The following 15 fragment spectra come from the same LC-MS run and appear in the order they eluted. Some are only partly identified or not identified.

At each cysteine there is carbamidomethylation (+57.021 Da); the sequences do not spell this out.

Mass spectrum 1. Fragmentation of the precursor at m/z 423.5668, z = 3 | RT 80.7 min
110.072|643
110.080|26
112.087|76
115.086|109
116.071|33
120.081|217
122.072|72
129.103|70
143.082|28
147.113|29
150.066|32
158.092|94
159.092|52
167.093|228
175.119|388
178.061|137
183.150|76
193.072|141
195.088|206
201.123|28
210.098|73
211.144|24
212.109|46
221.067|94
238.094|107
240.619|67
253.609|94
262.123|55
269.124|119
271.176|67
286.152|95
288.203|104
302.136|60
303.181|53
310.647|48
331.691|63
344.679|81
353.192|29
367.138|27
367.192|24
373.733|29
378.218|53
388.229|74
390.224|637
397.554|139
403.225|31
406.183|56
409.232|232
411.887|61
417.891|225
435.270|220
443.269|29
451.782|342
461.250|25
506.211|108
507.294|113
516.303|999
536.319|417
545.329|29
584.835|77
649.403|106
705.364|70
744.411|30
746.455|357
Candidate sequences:
1) [+43.0058]-GHERPLTFLR 85%
Modified residues: carbamylation on the N-terminus | Elemental formula: C56H89N19O15 | Explained intensity: 70% | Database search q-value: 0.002
Fragment matches:
175.119: y1
288.203: y2
435.270: y3
536.319: y4
649.403: y5
746.455: y6
373.733: y6 2+
451.782: y7 2+
516.303: y8 2+
584.835: y9 2+
390.224: y9 3+
238.094: b2
367.138: b3
262.123: b4 2+
310.647: b5 2+
367.192: b6 2+
158.092: y1-NH3
271.176: y2-NH3
443.269: y7-NH3 2+
507.294: y8-H2O 2+
506.211: b4-NH3
253.609: b4-NH3 2+
302.136: b5-NH3 2+
210.098: a2
417.891: precursor-NH3 3+
183.150: int. PL-CO
211.144: int. PL
286.152: int. ER
110.072: imm. H
112.087: imm. R-NH3
120.081: imm. F

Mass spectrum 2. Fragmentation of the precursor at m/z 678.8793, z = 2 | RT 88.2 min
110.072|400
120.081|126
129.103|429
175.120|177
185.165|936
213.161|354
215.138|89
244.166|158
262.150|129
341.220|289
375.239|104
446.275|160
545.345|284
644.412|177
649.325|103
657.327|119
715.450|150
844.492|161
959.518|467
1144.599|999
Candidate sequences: not identified

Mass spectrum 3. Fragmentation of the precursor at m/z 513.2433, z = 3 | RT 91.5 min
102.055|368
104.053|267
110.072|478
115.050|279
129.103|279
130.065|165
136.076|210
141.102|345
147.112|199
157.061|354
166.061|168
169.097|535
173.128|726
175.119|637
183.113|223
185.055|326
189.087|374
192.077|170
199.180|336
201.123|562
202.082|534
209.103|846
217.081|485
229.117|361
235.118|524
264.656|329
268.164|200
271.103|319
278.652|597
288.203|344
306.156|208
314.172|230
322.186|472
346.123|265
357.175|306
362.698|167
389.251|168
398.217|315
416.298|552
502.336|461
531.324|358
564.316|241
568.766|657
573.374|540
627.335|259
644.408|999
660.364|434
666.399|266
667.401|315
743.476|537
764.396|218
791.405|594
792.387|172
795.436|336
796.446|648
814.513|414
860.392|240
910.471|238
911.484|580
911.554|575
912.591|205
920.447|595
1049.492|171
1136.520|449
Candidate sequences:
1) VDELCEDEMKLR with an M+1 precursor 55%
Fragment matches:
175.119: y1
288.203: y2
416.298: y3
791.405: y6
920.447: y7
102.055: imm. E
104.053: imm. M

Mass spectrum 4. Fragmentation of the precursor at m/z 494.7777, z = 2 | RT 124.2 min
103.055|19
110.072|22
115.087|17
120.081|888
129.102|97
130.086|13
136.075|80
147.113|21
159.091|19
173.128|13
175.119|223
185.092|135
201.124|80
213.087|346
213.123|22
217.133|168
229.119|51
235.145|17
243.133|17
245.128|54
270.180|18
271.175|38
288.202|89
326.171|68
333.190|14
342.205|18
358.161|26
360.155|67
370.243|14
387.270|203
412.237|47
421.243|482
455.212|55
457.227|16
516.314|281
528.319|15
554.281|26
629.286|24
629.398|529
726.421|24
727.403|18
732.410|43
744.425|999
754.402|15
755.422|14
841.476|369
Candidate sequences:
1) FPDIEVVR[+14.0157] 25%
Fragment matches:
288.202: y2
387.270: y3
516.314: y4
629.398: y5
744.425: y6
841.476: y7
421.243: y7 2+
245.128: b2
360.155: b3
271.175: y2-NH3
370.243: y3-NH3
726.421: y6-H2O
727.403: y6-NH3
412.237: y7-H2O 2+
217.133: a2
185.092: int. PD-CO
201.124: int. DI-CO
213.087: int. PD
229.119: int. DI
243.133: int. IE
326.171: int. PDI
358.161: int. DIE
455.212: int. PDIE
457.227: int. DIEV
554.281: int. PDIEV
120.081: imm. F

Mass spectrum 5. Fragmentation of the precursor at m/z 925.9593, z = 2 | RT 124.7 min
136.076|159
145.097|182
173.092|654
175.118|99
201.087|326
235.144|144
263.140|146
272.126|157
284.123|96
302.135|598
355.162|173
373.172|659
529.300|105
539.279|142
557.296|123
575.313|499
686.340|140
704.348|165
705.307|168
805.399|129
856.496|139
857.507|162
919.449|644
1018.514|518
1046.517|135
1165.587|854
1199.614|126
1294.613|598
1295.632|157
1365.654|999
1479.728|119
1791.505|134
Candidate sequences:
1) SAE[+14.0157]ALAEFVNTEGGTNVK 40%
Fragment matches:
575.313: y6
704.348: y7
805.399: y8
919.449: y9
1018.514: y10
1165.587: y11
1294.613: y12
1365.654: y13
302.135: b3
373.172: b4
557.296: b6
686.340: b7
1046.517: b10
284.123: b3-H2O
355.162: b4-H2O
539.279: b6-H2O
529.300: a6
173.092: int. AE-CO
201.087: int. AE

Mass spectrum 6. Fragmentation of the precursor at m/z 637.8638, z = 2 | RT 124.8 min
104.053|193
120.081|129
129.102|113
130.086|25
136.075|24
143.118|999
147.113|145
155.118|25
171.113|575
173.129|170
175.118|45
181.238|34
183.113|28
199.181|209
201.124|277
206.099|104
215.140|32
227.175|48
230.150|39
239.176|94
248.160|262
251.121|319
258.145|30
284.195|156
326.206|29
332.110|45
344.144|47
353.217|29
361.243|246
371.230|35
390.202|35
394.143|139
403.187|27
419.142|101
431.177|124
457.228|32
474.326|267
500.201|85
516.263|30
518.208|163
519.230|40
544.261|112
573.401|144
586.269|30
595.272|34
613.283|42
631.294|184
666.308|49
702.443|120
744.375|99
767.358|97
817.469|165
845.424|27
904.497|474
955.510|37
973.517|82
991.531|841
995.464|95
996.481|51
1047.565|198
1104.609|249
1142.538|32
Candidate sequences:
1) GLLSSDQ[+0.9840]VLLTK 99%
Modified residues: deamidation on Q7 | Elemental formula: C56H99N13O20 | Explained intensity: 70%
Fragment matches:
147.113: y1
248.160: y2
361.243: y3
474.326: y4
573.401: y5
702.443: y6
817.469: y7
904.497: y8
991.531: y9
1104.609: y10
171.113: b2
284.195: b3
371.230: b4
129.102: y1-H2O
130.086: y1-NH3
230.150: y2-H2O
973.517: y9-H2O
353.217: b4-H2O
143.118: a2
173.129: int. LS-CO
183.113: int. LS-H2O
199.181: int. LL-CO
201.124: int. LS
215.140: int. LT
227.175: int. LL
332.110: int. SDQ[+0.9840]
344.144: int. DQ[+0.9840]V
419.142: int. SSDQ[+0.9840]
431.177: int. SDQ[+0.9840]V
457.228: int. DQ[+0.9840]VL

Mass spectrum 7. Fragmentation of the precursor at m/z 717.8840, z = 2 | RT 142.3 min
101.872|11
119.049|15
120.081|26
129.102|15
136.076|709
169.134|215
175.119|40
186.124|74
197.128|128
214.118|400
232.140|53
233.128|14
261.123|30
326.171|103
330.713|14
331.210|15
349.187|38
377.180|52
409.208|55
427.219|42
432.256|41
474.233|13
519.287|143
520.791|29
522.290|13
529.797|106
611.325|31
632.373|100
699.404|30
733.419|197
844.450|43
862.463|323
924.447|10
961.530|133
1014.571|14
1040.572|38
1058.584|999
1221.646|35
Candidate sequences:
1) [+43.0058]-GLYPVETISTVGR 85%
Modified residues: carbamylation on the N-terminus | Elemental formula: C63H103N17O21 | Explained intensity: 95% | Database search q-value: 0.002
Fragment matches:
175.119: y1
232.140: y2
331.210: y3
432.256: y4
519.287: y5
632.373: y6
733.419: y7
862.463: y8
961.530: y9
1058.584: y10
529.797: y10 2+
1221.646: y11
611.325: y11 2+
214.118: b2
377.180: b3
474.233: b4
844.450: y8-H2O
1040.572: y10-H2O
520.791: y10-H2O 2+
186.124: a2
349.187: a3
169.134: int. PV-CO
197.128: int. PV
233.128: int. YP-CO
261.123: int. YP
326.171: int. PVE
427.219: int. PVET
136.076: imm. Y

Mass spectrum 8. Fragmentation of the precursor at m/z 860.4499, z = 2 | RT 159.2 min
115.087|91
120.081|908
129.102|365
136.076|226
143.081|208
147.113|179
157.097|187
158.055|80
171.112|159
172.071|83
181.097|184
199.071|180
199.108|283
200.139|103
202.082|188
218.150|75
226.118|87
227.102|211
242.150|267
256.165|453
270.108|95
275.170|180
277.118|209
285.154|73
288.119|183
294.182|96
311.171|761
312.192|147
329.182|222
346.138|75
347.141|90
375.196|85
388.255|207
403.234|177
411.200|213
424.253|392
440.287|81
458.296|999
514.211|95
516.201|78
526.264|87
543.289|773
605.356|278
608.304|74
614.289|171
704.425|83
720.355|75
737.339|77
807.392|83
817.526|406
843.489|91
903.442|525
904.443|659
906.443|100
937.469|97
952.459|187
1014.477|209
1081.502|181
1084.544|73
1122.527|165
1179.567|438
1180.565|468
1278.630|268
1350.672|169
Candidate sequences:
1) [+43.0058]-VVSIVGGQSIEEQGFK 85%
Modified residues: carbamylation on the N-terminus | Elemental formula: C75H122N20O26 | Explained intensity: 33% | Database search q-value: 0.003
Fragment matches:
147.113: y1
294.182: y2
608.304: y5
737.339: y6
937.469: y8
1179.567: y11
1278.630: y12
143.081: b1
242.150: b2
329.182: b3
129.102: y1-H2O
311.171: b3-H2O
424.253: b4-H2O
115.087: a1
120.081: imm. F
1180.565: y11 13C

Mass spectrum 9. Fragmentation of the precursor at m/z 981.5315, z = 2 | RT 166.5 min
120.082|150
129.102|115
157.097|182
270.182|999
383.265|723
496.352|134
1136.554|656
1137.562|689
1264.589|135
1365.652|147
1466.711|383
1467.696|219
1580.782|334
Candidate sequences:
1) [+43.0058]-LLIITTQPYTEDDIRK 40%
Fragment matches:
1136.554: y9
1365.652: y11
1466.711: y12
157.097: b1
270.182: b2
383.265: b3
496.352: b4
129.102: a1
1137.562: y9 13C

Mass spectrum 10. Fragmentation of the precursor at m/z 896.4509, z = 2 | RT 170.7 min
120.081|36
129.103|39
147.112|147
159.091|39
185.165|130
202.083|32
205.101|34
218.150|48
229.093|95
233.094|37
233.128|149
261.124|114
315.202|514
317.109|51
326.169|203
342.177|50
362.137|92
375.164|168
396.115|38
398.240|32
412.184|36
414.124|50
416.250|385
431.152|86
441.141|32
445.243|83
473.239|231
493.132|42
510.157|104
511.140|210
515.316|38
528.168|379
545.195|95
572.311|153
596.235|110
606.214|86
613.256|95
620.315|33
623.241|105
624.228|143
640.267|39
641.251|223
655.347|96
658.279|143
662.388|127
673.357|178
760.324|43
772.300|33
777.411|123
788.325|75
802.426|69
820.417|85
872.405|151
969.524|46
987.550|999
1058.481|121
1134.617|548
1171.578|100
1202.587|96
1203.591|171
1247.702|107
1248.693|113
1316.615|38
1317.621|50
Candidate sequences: no peptide assigned

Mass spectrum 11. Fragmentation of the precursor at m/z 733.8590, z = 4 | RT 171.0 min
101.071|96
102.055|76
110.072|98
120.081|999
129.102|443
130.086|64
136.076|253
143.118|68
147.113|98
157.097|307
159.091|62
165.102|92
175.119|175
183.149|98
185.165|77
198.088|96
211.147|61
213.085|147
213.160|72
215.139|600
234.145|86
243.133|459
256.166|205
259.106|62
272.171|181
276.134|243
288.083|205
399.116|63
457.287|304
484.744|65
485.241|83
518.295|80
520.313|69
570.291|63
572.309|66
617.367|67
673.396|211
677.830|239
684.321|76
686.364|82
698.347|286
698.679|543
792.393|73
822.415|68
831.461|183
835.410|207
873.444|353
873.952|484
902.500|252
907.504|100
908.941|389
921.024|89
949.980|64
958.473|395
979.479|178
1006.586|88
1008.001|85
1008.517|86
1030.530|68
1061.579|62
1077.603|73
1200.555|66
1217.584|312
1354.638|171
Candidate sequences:
1) LEFQDGDLVVFSEVHGMSE[+14.0157]LNDGKPR 80%
Fragment matches:
175.119: y1
272.171: y2
457.287: y4
572.309: y5
686.364: y6
1217.584: y11
1354.638: y12
677.830: y12 2+
485.241: y13 3+
835.410: y15 2+
908.941: y16 2+
958.473: y17 2+
1008.001: y18 2+
243.133: b2
1200.555: y11-NH3
215.139: a2
185.165: int. LV-CO
213.160: int. LV
276.134: int. FQ
288.083: int. DGD
101.071: imm. Q
102.055: imm. E
110.072: imm. H
120.081: imm. F

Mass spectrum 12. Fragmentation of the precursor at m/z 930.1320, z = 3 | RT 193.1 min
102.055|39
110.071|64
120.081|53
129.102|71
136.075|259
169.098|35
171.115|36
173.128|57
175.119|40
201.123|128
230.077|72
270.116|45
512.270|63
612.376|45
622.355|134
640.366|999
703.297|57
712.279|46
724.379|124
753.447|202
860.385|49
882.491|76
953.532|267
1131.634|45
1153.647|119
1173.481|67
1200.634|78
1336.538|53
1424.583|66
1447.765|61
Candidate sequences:
1) NDEEDAKEELYSLVTVAE[+14.0157]VPPEGLK 25%
Fragment matches:
640.366: y6
882.491: y8
953.532: y9
1153.647: y11
230.077: b2
1173.481: b10
1336.538: b11
129.102: y1-H2O
622.355: y6-H2O
703.297: b12-H2O 2+
860.385: b15-NH3 2+
173.128: int. SL-CO
201.123: int. SL
102.055: imm. E
136.075: imm. Y

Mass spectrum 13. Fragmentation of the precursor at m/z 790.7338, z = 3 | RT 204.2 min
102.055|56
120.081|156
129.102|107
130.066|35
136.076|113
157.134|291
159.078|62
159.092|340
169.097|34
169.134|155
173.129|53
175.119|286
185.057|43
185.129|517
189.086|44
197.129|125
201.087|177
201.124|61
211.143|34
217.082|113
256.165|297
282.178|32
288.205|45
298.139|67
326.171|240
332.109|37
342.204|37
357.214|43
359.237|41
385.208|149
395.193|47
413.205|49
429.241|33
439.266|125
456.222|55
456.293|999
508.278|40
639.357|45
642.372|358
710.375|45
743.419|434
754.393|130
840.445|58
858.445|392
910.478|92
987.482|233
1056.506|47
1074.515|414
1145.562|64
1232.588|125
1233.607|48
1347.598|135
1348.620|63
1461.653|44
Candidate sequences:
1) ALAEPVEALLDSASEETWPAIR with an M+2 precursor 90%
Modified residues: none | Elemental formula: C105H166N26O36 | Explained intensity: 65%
Fragment matches:
175.119: y1
288.205: y2
359.237: y3
456.293: y4
642.372: y5
743.419: y6
185.129: b2
256.165: b3
385.208: b4
710.375: b7
439.266: y4-NH3
157.134: a2
357.214: a4
159.078: int. SA
169.097: int. PA
169.134: int. PV-CO
189.086: int. SE-CO
197.129: int. PV
201.087: int. AE
217.082: int. SE
298.139: int. AEP
326.171: int. EPV
342.204: int. LLD
456.222: int. TWPA
102.055: imm. E
159.092: imm. W

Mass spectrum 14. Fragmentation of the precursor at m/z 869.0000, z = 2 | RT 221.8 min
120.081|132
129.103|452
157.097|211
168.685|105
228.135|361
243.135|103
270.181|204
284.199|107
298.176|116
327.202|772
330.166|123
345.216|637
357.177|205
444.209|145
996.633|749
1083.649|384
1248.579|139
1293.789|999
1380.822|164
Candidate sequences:
1) [+43.0058]-ALESPLSPIVILATNR 35%
Fragment matches:
1083.649: y10
1293.789: y12
1380.822: y13
228.135: b2
357.177: b3
444.209: b4
243.135: int. LE
298.176: int. SPL
330.166: int. LES

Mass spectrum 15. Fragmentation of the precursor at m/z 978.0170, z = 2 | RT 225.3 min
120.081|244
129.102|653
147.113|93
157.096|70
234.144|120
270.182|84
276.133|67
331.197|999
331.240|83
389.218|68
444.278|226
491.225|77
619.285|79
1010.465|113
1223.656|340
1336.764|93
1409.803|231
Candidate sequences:
1) [+43.0058]-GFKDQIYDIFQLLPSK 85%
Modified residues: carbamylation on the N-terminus | Elemental formula: C92H139N21O26 | Explained intensity: 87% | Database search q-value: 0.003
Fragment matches:
147.113: y1
234.144: y2
331.197: y3
444.278: y4
1223.656: y10
1336.764: y11
491.225: b4
619.285: b5
1010.465: b8
129.102: y1-H2O
276.133: int. FQ
389.218: int. IFQ
120.081: imm. F

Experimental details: The digesting enzyme was trypsin. Instrument of acquisition: Q Exactive.